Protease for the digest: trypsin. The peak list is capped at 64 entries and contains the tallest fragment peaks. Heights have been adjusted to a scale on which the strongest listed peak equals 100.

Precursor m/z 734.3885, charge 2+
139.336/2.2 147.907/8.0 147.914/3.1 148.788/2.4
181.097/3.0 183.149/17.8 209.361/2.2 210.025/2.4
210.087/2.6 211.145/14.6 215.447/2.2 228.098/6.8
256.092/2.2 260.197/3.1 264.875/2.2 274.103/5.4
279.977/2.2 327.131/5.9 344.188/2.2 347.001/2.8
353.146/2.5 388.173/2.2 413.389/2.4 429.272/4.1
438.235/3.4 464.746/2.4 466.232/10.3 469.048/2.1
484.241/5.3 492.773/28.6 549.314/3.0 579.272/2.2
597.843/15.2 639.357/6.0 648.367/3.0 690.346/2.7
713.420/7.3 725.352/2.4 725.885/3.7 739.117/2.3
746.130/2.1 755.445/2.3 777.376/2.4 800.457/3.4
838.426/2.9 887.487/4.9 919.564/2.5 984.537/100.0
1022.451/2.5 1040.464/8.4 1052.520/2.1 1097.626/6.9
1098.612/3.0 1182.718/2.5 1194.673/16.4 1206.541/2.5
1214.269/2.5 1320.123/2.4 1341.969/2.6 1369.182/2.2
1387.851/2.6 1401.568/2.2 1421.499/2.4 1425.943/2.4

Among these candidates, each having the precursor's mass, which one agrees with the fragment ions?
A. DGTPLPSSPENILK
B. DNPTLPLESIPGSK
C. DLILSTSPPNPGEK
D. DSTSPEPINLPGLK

Chosen: A (DGTPLPSSPENILK). Matches (b and y ions) = 13 for A, 1 for B, 0 for C and 1 for D.

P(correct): 99%
Peaks accounted for:
- 260.197: y(2)
- 713.420: y(6)
- 800.457: y(7)
- 887.487: y(8)
- 984.537: y(9)
- 492.773: y(9)(2+)
- 1097.626: y(10)
- 549.314: y(10)(2+)
- 1194.673: y(11)
- 597.843: y(11)(2+)
- 648.367: y(12)(2+)
- 274.103: b(3)
- 484.241: b(5)
- 639.357: y(12)-H2O(2+)
- 256.092: b(3)-H2O
- 353.146: b(4)-H2O
- 466.232: b(5)-H2O
- 725.885: parent-NH3(2+)
- 183.149: internal PL-CO
- 211.145: internal PL